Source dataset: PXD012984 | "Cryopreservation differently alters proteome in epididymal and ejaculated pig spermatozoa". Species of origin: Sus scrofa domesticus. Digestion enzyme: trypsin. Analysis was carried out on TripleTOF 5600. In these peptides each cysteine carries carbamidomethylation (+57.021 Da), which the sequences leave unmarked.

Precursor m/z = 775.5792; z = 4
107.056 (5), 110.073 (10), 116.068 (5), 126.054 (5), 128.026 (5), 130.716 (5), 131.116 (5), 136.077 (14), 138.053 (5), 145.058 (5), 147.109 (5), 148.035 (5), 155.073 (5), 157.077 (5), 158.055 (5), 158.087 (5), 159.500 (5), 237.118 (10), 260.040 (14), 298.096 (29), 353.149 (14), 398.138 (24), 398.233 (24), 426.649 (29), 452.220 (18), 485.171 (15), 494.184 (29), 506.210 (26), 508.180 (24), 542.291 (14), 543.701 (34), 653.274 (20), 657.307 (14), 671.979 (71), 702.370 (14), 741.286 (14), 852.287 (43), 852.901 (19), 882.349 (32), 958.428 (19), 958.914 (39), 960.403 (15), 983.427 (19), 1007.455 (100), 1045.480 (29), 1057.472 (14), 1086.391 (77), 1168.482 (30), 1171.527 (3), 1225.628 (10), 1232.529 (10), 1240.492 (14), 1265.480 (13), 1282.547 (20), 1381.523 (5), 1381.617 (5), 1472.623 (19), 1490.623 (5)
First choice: HCHCEAGYAPPDCRYPGNGGSVDSGPPGK
Match probability: 90%
Calculated mass: 3098.2818 Da; Precursor error: +1.9 ppm; Matched intensity: 56%; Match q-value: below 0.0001; Neutral mass: 3098.288 Da
Identified fragments:
immonium H	110.073
immonium Y	136.077
b2	298.096
b6^2+	398.138
y4	398.233
b7^2+	426.649
b8^2+	508.180
y6	542.291
b9^2+	543.701
y20^3+	671.979
b7	852.287
y17^2+	852.901
b24^3+	882.349
y19^2+	958.914
y20^2+	1007.455
b9	1086.391
y28-H2O^2+	1472.623